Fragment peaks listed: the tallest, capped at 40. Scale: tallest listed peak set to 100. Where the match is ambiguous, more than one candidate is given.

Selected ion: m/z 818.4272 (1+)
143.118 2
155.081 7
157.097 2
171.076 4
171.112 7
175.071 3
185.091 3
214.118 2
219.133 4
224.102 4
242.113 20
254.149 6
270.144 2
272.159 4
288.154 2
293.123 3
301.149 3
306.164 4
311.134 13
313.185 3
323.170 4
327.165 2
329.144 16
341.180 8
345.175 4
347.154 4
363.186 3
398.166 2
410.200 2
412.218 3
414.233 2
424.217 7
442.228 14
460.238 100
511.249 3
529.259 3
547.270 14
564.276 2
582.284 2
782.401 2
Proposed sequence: VATSPGSSL
ID confidence: 99%
Elemental formula: C34H59N9O14
Theoretical neutral mass: 817.4181 Da
Matched intensity: 76%
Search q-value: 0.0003
Residues whose order the peaks leave open: V1-A2, S8-L9
Matched peaks:
| m/z | ion |
|---|---|
| 143.12 | a2 |
| 155.08 | internal PG |
| 157.10 | internal SP-CO |
| 171.11 | b2 |
| 175.07 | internal SS |
| 185.09 | internal SP |
| 219.13 | y2 |
| 224.10 | internal SPG-H2O |
| 242.11 | internal SPG |
| 272.16 | b3 |
| 288.15 | y3-H2O |
| 306.16 | y3 |
| 329.14 | internal SPGS |
| 341.18 | b4-H2O |
| 345.18 | y4-H2O |
| 363.19 | y4 |
| 442.23 | y5-H2O |
| 460.24 | y5 |
| 529.26 | y6-H2O |
| 547.27 | y6 |
| 582.28 | b7-H2O |

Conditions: Sample details: organism: Homo sapiens infected with Mycobacterium bovis BCG; strain: THP-1; material: macrophage-like cells (PMA-differentiated); treatment: infection with BCG-GFP; extract: HLA class I-bound peptides (W6/32 immunoprecipitation); fraction: pooled odd HPLC fractions. No protease digestion was performed before the peptides were measured. Spectra from Orbitrap Fusion Lumos.